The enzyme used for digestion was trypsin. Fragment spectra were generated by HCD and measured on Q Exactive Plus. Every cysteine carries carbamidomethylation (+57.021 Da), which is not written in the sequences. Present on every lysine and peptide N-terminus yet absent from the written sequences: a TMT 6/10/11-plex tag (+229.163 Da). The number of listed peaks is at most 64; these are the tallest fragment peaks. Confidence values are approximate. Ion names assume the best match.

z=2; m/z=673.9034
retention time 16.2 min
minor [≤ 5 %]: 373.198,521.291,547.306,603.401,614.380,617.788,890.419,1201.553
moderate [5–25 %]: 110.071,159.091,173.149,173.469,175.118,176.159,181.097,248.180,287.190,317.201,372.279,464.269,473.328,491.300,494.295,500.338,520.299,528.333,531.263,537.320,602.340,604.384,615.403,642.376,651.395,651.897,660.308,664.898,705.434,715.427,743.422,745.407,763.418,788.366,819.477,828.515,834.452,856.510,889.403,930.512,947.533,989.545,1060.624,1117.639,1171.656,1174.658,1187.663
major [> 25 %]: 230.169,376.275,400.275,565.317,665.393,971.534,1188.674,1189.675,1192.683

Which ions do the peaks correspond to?
230.169 is whole tag, 287.190 is b1+, 372.279 is a2+, 376.275 is y1+, 400.275 is b2+, 491.300 is y2+, 500.338 is a3+, 528.333 is b3+, 604.384 is y3+, 614.380 is a4+, 642.376 is b4+, 664.898 is parent-H2O++, 665.393 is parent-NH3++, 705.434 is y4+, 715.427 is a5+, 743.422 is b5+, 819.477 is y5+, 828.515 is a6+, 856.510 is b6+, 930.512 is y6-NH3+, 947.533 is y6+, 971.534 is b7+, 1060.624 is y7+

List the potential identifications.
#1 GIQNTLDK [0.99]